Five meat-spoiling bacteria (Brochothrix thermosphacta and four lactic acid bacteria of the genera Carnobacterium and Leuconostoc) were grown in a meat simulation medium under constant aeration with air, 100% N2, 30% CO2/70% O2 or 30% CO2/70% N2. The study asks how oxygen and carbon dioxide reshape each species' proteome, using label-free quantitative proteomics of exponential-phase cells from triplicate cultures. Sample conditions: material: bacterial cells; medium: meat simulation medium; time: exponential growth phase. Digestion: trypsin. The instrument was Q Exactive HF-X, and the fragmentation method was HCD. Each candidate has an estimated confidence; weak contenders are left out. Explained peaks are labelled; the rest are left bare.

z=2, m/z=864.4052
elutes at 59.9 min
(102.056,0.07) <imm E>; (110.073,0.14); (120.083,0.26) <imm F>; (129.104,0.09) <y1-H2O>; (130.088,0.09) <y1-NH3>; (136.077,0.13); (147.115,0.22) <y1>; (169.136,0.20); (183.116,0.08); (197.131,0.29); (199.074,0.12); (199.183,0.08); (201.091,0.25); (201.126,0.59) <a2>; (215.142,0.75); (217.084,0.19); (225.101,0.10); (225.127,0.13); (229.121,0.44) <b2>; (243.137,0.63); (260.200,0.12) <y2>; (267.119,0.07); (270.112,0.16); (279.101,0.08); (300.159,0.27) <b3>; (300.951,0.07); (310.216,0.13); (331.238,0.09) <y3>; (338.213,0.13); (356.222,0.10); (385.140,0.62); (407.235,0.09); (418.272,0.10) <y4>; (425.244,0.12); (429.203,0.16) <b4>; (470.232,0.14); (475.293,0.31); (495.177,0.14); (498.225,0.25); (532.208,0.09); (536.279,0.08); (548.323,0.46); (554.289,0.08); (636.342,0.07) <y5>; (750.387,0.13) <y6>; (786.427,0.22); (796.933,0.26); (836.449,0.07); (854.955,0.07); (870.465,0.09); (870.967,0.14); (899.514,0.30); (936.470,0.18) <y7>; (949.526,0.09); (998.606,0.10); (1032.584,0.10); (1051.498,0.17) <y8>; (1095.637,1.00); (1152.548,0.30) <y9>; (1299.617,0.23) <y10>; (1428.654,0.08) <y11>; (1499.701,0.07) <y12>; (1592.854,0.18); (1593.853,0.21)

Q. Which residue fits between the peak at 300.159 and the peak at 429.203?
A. Observed 129.044, residue mass 129.043, matched to glutamate (E).

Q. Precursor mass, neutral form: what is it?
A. It is 1726.796 Da, since (m/z − 1.00728) × 2 gives that value.

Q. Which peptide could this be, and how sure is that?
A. DIAEFTDWNW(+31.99)SALK
Confidence: strong

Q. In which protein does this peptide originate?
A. Phosphoketolase family protein (KII88_08430, A0AB35G1H8, Leuconostoc gelidum), residues 804 to 817 (other genes whose proteins hold it: 1).

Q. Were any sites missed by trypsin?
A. Zero.

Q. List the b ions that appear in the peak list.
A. b2, b3 and b4.